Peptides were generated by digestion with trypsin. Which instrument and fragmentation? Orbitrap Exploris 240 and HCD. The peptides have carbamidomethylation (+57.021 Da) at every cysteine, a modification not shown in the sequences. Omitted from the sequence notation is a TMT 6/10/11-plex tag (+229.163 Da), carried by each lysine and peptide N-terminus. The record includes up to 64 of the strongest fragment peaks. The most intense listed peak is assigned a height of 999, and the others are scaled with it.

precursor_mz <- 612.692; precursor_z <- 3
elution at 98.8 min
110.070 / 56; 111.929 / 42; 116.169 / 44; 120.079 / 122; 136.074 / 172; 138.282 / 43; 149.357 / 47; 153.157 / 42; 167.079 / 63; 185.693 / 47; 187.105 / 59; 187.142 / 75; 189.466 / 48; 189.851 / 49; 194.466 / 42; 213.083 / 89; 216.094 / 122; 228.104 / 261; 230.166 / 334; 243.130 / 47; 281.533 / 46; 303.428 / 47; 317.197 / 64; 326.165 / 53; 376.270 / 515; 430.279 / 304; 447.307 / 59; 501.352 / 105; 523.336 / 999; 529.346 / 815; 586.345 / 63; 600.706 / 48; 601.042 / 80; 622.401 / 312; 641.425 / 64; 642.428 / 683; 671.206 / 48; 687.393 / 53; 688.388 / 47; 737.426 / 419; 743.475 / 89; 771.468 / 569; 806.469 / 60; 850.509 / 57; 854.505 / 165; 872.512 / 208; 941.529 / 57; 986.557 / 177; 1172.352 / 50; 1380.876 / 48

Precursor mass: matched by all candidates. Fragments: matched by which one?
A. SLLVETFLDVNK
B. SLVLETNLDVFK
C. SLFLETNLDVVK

Final answer: B, SLVLETNLDVFK.

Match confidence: high, 99%
Matched peaks: {"y2": 523.336, "b3": 529.346, "b4": 642.428, "b5": 771.468, "y1": 376.270, "y4": 737.426, "intact tag": 230.166, "y3": 622.401, "b2": 430.279, "b6": 872.512, "b7": 986.557, "b6-18": 854.505, "int TN": 216.094, "F immonium": 120.079, "a3": 501.352, "a5": 743.475, "b1": 317.197, "y5": 850.509, "int LE": 243.130}